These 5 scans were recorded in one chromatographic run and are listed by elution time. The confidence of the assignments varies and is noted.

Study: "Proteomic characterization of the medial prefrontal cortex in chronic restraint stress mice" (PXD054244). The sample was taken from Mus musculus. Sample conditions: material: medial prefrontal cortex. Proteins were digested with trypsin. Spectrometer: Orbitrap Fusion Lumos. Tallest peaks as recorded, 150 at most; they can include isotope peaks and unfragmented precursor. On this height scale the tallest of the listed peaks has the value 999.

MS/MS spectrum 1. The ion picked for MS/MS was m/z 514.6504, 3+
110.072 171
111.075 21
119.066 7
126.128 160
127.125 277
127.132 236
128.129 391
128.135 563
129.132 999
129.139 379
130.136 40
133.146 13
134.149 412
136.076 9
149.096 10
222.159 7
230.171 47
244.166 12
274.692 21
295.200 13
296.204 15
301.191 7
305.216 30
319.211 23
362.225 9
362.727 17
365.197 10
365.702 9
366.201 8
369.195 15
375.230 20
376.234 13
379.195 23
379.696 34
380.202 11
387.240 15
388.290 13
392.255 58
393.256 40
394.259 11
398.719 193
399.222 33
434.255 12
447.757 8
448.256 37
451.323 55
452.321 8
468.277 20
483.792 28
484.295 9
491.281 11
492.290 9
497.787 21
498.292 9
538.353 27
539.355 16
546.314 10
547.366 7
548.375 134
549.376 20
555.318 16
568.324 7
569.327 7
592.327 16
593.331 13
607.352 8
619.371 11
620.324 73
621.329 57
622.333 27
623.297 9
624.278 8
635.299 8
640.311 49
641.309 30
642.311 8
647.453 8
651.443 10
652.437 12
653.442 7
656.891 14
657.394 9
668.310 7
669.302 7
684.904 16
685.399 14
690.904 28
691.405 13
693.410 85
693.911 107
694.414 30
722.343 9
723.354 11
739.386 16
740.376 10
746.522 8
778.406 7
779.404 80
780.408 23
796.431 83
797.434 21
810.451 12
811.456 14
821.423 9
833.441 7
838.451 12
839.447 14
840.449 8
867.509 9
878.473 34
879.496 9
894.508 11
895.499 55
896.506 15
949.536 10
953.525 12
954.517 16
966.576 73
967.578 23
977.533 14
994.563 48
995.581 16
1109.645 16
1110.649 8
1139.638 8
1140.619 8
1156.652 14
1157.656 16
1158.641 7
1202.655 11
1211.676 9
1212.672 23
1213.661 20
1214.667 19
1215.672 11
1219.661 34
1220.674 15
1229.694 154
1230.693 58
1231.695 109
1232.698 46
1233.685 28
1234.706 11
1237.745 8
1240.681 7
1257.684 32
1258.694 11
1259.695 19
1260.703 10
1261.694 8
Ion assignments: -
Top candidate: unknown
Neutral mass: 1540.929 Da

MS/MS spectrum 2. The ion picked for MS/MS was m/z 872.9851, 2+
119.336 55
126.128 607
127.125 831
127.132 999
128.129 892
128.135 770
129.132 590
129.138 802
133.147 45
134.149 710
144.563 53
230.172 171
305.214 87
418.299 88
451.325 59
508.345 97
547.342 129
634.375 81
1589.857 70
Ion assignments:
126.128  reporter
127.125  reporter
127.132  reporter
128.129  reporter
128.135  reporter
129.132  reporter
129.138  reporter
133.147  reporter
134.149  reporter
305.214  intact tag
418.299  b1
451.325  y1
508.345  y2
547.342  b2
634.375  b3
Top candidate: [TMTpro]-LESASASASEGK[TMTpro]
Probability: 0.90
Calculated monoisotopic mass: 1743.9500 Da
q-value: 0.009
Source protein: Caskin-1 (Caskin1, Q6P9K8)
Neutral mass: 1743.956 Da

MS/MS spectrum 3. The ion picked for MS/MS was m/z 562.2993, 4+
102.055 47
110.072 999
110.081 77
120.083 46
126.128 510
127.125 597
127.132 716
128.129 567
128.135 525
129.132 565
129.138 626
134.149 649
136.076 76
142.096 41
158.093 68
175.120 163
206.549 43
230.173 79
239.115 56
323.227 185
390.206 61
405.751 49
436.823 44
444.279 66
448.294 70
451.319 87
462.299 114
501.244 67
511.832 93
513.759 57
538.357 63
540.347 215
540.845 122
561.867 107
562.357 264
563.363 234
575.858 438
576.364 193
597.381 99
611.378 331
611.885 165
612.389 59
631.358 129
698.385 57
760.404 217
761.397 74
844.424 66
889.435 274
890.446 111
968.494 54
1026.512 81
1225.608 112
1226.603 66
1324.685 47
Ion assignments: -
Top candidate: not identified
Neutral mass: 2245.168 Da

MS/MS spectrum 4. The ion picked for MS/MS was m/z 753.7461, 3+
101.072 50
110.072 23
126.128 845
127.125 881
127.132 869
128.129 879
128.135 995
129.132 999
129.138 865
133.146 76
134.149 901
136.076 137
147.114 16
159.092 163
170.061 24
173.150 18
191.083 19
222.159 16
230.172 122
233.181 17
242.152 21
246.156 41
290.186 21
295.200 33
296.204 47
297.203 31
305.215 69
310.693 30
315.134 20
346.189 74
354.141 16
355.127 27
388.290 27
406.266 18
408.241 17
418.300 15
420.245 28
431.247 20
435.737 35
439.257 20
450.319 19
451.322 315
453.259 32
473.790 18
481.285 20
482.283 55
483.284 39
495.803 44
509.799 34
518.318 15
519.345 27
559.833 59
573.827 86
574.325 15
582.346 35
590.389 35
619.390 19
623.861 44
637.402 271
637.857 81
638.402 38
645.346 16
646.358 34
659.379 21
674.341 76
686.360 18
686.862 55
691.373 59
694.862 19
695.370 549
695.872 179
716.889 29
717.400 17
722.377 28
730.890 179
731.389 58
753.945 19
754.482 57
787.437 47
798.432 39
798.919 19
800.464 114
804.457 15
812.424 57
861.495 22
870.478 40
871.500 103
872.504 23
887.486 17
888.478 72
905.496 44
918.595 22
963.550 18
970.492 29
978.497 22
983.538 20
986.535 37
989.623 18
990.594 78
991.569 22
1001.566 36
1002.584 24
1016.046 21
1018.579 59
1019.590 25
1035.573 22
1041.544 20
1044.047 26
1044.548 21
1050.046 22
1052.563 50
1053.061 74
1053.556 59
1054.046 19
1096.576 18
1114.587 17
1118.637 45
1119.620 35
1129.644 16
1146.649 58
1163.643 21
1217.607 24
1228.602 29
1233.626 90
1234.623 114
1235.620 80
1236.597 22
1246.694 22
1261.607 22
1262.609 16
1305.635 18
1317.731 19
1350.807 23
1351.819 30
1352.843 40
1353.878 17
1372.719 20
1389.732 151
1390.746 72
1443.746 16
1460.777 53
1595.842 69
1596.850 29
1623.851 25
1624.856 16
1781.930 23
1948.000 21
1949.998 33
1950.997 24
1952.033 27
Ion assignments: -
Top candidate: no confident match
Neutral mass: 2258.216 Da
Several fragments fit a peptide of similar m/z: [TMTpro]-DRDITLQQDAYWK[TMTpro] (3+), giving y1 451.322, y2 637.402, b3 691.373, y3 800.464, b4 804.457, y4 871.500, b5 905.496, b6 1018.579, y6 1114.587, b7 1146.649, b9 1389.732

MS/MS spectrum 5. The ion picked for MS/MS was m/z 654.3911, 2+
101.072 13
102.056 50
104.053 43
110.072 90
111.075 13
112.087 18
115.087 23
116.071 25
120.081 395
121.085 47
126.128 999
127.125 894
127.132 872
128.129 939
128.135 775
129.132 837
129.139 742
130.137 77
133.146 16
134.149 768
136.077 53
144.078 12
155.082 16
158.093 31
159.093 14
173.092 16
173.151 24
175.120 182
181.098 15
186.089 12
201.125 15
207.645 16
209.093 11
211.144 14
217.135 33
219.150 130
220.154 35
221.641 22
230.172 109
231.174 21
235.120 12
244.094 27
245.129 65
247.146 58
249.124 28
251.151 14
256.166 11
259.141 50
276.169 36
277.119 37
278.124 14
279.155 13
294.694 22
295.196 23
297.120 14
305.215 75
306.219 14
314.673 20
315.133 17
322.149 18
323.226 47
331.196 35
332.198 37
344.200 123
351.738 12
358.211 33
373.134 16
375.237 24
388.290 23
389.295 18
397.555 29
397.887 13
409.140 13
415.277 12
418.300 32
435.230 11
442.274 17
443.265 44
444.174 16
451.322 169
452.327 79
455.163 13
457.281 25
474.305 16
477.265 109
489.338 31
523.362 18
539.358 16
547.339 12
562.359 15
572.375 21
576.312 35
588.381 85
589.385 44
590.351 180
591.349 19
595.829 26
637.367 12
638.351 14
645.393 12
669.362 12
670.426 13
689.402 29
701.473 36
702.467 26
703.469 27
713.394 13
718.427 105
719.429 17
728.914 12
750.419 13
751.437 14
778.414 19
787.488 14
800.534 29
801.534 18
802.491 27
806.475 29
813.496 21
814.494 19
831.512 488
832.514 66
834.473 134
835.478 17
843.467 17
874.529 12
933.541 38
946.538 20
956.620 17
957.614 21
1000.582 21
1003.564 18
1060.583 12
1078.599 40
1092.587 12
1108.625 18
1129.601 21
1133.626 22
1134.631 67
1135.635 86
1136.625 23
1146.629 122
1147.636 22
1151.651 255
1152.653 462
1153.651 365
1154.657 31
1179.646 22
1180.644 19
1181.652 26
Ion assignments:
112.087  imm(R-NH3)
120.081  imm(F)
121.085  imm(F) isotope
126.128  reporter
127.125  reporter
127.132  reporter
128.129  reporter
128.135  reporter
129.132  reporter
129.139  reporter
130.137  reporter
133.146  reporter
134.149  reporter
158.093  y1-NH3
175.120  y1
259.141  y2-NH3
276.169  y2
305.215  intact tag
306.219  intact tag isotope
344.200  int. PFV
358.211  y3-NH3
375.237  y3
443.265  int. PFVV
457.281  y4-NH3
474.305  y4
477.265  b2
562.359  a3
590.351  b3
591.349  b3 isotope
718.427  y6
719.429  y6 isotope
806.475  a5
813.496  y7-H2O
814.494  y7-H2O isotope
831.512  y7
832.514  y7 isotope
834.473  b5
835.478  b5 isotope
933.541  b6
946.538  y8
Top candidate: [TMTpro]-GDLPFVVTR
Probability: 0.90
Calculated monoisotopic mass: 1306.7570 Da
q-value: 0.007
Source protein: Myosin-9 (Myh9, Q8VDD5)
Neutral mass: 1306.768 Da